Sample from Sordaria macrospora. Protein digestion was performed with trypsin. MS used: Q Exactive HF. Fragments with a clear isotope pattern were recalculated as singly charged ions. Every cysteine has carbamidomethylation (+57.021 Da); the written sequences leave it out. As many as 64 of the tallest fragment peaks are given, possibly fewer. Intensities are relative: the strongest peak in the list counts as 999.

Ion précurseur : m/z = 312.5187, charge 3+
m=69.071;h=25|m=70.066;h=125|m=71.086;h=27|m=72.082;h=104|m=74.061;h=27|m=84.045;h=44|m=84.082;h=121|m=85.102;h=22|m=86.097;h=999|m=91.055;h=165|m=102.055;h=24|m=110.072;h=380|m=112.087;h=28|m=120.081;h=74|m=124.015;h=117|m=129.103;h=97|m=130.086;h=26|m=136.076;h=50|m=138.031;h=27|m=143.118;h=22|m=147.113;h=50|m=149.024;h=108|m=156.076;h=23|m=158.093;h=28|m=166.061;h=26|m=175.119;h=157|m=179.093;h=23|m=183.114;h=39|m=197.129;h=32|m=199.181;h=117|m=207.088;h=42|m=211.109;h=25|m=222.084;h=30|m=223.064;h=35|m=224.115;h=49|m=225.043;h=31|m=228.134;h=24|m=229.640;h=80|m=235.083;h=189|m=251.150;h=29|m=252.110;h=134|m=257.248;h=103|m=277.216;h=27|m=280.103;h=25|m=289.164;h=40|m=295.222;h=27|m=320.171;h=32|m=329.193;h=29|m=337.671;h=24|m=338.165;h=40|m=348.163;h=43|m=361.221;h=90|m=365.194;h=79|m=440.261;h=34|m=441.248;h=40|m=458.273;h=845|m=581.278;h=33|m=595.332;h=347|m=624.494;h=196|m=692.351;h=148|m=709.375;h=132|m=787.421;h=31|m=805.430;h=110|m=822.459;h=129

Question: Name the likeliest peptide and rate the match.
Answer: LLNHPSVR, 99%

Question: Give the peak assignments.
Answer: [(86.097, "imm(L/I)"), (458.273, "y4+"), (110.072, "imm(H)"), (595.332, "y5+"), (175.119, "y1+"), (692.351, "y6-NH3+"), (252.110, "internal NH"), (709.375, "y6+"), (822.459, "y7+"), (70.066, "imm(P)"), (199.181, "a2+"), (805.430, "y7-NH3+"), (72.082, "imm(V)"), (361.221, "y3+"), (229.640, "y4++"), (365.194, "internal LNH"), (224.115, "internal NH-CO"), (441.248, "y4-NH3+"), (289.164, "y5-H2O++"), (440.261, "y4-H2O+"), (158.093, "y1-NH3+"), (112.087, "imm(R-NH3)"), (228.134, "internal LN")]

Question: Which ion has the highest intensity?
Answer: At m/z 86.097 the ion is imm(L/I), which denotes the immonium ion of leucine or isoleucine.

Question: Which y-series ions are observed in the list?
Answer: y1, y3, y4, y5, y6 and y7.